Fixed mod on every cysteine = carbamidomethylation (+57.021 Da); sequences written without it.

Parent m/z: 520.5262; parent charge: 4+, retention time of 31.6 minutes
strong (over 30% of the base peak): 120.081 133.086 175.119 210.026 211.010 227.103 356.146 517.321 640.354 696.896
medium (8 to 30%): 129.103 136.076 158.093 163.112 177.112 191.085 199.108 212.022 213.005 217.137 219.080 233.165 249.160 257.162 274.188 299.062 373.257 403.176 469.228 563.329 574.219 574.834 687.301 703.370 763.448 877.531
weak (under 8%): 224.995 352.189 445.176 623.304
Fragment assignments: 175.119 [y1], 274.188 [y2], 373.257 [y3], 877.531 [y7], 517.321 [y8++], 574.834 [y9++], 640.354 [y10++], 696.896 [y11++], 219.080 [b2], 445.176 [b4], 574.219 [b5], 687.301 [b6], 158.093 [y1-NH3], 257.162 [y2-NH3], 763.448 [y6-NH3], 623.304 [b6-CH4SO], 191.085 [a2], 199.108 [internal PE-CO], 227.103 [internal PE], 356.146 [internal PEE], 403.176 [internal MDR], 469.228 [internal PEEI], 120.081 [immonium F]
Peptide candidates:
1. M(+15.99)APEEIIMDRPFLFVVR (near certain)
Modified residues: oxidation on M1
Chemical formula: C95H151N23O25S2
Precursor mass error: +3.1 ppm
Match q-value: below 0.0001
Species: Homo sapiens
Precursor neutral mass: 2078.076 Da
Residues the ladder does not order: M1-A2, P3-E4, P11-F14

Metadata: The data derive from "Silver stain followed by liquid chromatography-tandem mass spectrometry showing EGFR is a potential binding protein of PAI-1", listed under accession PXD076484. The sample comes from Homo sapiens. Proteolytic enzyme: trypsin. Measured on Q Exactive Plus (HCD).